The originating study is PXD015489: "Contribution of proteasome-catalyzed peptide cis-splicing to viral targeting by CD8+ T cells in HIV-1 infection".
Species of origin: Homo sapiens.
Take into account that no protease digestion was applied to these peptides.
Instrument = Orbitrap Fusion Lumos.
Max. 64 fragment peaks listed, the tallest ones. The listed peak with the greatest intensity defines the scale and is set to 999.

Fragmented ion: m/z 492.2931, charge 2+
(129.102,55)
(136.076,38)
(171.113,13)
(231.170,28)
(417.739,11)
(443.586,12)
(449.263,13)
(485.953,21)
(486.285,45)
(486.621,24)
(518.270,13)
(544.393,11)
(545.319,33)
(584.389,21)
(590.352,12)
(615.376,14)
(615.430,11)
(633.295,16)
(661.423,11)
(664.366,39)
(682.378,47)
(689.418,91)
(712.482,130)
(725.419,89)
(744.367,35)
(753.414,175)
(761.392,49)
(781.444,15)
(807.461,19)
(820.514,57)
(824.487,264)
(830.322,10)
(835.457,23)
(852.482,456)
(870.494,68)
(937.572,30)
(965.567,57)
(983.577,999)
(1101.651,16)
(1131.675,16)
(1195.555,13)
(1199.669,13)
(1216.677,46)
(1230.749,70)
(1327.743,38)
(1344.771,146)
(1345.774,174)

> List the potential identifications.
YPRKHAVL
Certainty: 99%

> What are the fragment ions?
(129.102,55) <?>
(136.076,38) <Y immonium>
(171.113,13) <?>
(231.170,28) <y2>
(417.739,11) <b7-H2O^2>
(443.586,12) <?>
(449.263,13) <?>
(485.953,21) <?>
(486.285,45) <?>
(486.621,24) <?>
(518.270,13) <?>
(544.393,11) <?>
(545.319,33) <b4>
(584.389,21) <?>
(590.352,12) <internal PRKHA>
(615.376,14) <?>
(615.430,11) <?>
(633.295,16) <?>
(661.423,11) <?>
(664.366,39) <b5-H2O>
(682.378,47) <b5>
(689.418,91) <internal PRKHAV>
(712.482,130) <?>
(725.419,89) <a6>
(744.367,35) <?>
(753.414,175) <b6>
(761.392,49) <?>
(781.444,15) <?>
(807.461,19) <?>
(820.514,57) <y7>
(824.487,264) <a7>
(830.322,10) <?>
(835.457,23) <b7-NH3>
(852.482,456) <b7>
(870.494,68) <?>
(937.572,30) <?>
(965.567,57) <?>
(983.577,999) <prec>
(1101.651,16) <?>
(1131.675,16) <?>
(1195.555,13) <?>
(1199.669,13) <?>
(1216.677,46) <?>
(1230.749,70) <?>
(1327.743,38) <?>
(1344.771,146) <?>
(1345.774,174) <?>

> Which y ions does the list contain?
y2 and y7.

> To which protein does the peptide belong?
Coatomer subunit gamma-1 (COPG1, Q9Y678), residues 390 to 397.

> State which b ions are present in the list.
b4, b5, b6 and b7.